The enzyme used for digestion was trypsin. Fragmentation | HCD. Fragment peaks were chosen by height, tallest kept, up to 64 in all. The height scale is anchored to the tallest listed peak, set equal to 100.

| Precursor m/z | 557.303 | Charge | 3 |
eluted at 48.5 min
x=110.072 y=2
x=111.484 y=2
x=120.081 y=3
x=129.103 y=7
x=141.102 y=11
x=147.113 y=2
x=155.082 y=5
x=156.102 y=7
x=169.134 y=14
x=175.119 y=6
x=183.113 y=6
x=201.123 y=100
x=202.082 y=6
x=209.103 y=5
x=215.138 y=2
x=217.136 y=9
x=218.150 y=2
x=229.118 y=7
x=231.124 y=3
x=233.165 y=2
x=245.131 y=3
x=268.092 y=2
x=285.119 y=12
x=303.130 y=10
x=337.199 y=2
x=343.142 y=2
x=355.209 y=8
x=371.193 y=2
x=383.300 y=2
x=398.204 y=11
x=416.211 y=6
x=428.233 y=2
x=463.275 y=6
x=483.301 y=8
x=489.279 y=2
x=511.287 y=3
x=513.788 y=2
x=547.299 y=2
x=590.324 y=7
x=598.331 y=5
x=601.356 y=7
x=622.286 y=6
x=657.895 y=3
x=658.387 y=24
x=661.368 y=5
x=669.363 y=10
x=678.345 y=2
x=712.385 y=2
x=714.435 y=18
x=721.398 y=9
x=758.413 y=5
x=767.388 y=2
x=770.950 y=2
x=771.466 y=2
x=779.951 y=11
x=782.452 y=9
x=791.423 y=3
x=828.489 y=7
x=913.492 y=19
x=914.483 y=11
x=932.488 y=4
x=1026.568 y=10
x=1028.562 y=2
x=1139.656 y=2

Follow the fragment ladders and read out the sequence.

The precursor ion at m/z 557.303 carries charge 3+, so its neutral mass is 1668.887 Da.

y ladder (C-terminus first), start = water + proton (19.018):
y1 147.113: +128.095 = K
y2 218.150: +71.037 = A
y3 355.209: +137.059 = H
y4 483.301: +128.092 = K
y5 598.331: +115.030 = D
y6 669.363: +71.032 = A
y7 782.452: +113.089 = L/I
y8 913.492: +131.040 = M
y9 1026.568: +113.076 = L/I
y10 1139.656: +113.088 = L/I
Step from the final y ion to the whole peptide (MH+): 530.24 = a gap, left open

What the steps support is [gap 530.24]LLMLADKHAK; they leave the rest open. Mass does not tell L from I, so L stands for either.

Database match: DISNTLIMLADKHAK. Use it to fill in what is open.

- DISNT: calculated 530.234, observed 530.24
Calculated mass 1668.887 Da; observed 1668.887 Da.

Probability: 0.99
Annotation:
110.072  H immonium
129.103  y1-H2O+
147.113  y1+
201.123  a2+
202.082  internal-SN
209.103  internal-HA
215.138  internal-TL
217.136  internal-IM-CO
218.150  y2+
229.118  b2+
245.131  internal-IM
285.119  internal-SNT-H2O
303.130  internal-SNT
337.199  y3-H2O+
355.209  y3+
416.211  internal-ISNT
483.301  y4+
513.788  y9++
598.331  y5+
669.363  y6+
712.385  y13-H2O++
721.398  y13++
782.452  y7+
913.492  y8+
1026.568  y9+
1139.656  y10+